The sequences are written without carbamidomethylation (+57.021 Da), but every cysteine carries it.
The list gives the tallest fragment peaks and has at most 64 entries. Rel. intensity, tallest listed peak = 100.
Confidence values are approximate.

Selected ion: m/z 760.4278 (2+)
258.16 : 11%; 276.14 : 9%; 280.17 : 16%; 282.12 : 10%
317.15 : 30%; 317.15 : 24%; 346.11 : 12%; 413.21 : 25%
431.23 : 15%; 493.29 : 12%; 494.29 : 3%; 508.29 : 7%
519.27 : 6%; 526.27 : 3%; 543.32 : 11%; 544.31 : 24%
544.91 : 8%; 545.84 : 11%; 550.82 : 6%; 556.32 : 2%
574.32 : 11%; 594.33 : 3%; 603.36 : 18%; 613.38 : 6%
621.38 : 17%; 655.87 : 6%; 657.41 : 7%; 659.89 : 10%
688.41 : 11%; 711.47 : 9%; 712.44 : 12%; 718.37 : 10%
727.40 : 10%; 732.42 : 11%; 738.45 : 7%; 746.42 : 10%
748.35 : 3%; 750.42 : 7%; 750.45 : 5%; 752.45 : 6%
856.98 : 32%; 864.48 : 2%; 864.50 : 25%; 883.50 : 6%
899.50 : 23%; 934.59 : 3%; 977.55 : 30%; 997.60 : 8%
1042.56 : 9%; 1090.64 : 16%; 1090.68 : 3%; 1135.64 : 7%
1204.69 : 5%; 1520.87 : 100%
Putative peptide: TTNILLNEKFQAK
Confidence: strong, 90%
Formula: C68H114N18O21; Mass error: +0.3 ppm; Intensity explained: 27%; Cleavages seen: 7 of 12; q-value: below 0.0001
Peaks accounted for: 317.15 = b3 | 413.21 = b4-NH3 | 493.29 = y4 | 543.32 = b5 | 621.38 = y5 | 732.42 = y6-H2O | 750.42 = y6 | 752.45 = b7-H2O | 864.48 = y7 | 899.50 = b8 | 977.55 = y8 | 1090.64 = y9

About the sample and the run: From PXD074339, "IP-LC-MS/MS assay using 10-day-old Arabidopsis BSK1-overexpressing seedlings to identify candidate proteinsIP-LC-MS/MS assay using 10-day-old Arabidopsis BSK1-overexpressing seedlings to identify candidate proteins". The sample was sourced from Arabidopsis thaliana. Experimental condition: material: seedlings; time: 10 days; extract: anti-GFP immunoprecipitation. Digestion was done with trypsin. Spectra from timsTOF Pro, fragmentation method CID.